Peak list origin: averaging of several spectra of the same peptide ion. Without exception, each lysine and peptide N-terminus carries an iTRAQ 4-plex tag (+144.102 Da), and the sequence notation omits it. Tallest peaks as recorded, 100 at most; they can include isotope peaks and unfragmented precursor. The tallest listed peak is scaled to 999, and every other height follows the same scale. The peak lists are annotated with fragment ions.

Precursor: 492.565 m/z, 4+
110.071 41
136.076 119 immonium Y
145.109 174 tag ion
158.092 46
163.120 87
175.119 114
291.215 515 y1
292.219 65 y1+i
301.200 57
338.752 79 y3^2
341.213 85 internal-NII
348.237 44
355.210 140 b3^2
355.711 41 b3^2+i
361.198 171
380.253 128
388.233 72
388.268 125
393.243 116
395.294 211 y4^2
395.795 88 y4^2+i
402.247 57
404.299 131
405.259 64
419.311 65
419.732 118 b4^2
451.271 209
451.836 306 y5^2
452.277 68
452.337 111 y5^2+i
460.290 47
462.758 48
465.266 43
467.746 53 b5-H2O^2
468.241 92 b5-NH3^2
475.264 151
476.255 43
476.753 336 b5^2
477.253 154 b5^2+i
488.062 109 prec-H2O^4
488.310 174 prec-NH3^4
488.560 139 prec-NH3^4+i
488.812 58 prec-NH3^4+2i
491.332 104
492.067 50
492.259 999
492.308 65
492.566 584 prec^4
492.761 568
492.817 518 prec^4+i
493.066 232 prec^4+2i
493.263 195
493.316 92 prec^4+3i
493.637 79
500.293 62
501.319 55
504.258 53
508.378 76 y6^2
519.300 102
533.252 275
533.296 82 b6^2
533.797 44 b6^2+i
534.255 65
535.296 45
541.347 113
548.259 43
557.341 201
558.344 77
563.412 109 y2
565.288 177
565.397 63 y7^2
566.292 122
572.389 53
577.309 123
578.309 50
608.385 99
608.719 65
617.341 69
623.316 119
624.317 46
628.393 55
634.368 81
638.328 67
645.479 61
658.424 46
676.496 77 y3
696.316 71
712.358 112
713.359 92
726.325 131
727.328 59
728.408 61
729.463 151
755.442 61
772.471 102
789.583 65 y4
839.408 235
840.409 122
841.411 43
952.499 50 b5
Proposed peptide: KYEENIILLKK
Posterior probability: 0.99
Lower-ranked matches: none
Modified residues: only the fixed ones
Formula: C81[13C]12H159N19[15N]4O22
Theoretical neutral mass: 1966.2314 Da
Explained intensity: 41%
Order not shown by the fragments: K1-E3

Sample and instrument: Material from Plasmodium falciparum was analysed. Peptides were fragmented with HCD.